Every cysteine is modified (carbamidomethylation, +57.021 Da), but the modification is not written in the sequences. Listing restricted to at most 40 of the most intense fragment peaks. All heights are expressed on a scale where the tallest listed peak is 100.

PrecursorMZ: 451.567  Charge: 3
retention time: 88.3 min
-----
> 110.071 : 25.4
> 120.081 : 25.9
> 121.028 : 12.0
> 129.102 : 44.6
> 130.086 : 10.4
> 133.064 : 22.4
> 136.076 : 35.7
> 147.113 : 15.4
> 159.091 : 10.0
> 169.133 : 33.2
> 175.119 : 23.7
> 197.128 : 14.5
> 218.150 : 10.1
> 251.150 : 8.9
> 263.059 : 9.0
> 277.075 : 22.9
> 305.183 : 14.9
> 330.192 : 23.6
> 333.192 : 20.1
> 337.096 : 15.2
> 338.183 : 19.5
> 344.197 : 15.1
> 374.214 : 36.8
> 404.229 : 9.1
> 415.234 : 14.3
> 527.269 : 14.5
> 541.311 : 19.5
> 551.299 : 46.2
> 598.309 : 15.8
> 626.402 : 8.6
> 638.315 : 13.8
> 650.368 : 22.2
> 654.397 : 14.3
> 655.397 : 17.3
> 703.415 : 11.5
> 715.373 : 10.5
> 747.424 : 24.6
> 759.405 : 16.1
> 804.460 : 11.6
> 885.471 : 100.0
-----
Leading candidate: SLHLTYGEFSAK
Match confidence: high
Elemental formula: C62H93N15O19 | Matched intensity: 27% | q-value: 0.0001 | Species: Mycobacterium tuberculosis | Neutral mass: 1351.679 Da | Residues whose order the peaks leave open: S1-H3, L4-Y6, G7-F9
Peak identities:
110.071 immonium H
120.081 immonium F
129.102 y1-H2O
130.086 y1-NH3
136.076 immonium Y
147.113 y1
218.150 y2
305.183 y3
338.183 b3
638.315 y6
715.373 b6
Apparently also in the isolation window: ARIEAIVASGAHR (3+), giving y1 175.119, y5 527.269, b5 541.311, y6 598.309, b6 654.397

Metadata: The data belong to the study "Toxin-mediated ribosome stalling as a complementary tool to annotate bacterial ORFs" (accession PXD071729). The sample comes from Mycobacterium tuberculosis H37Rv. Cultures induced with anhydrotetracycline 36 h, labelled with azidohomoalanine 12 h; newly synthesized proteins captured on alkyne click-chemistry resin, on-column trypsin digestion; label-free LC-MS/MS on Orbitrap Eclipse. The sample was digested using trypsin. Analysis was carried out on Orbitrap Eclipse.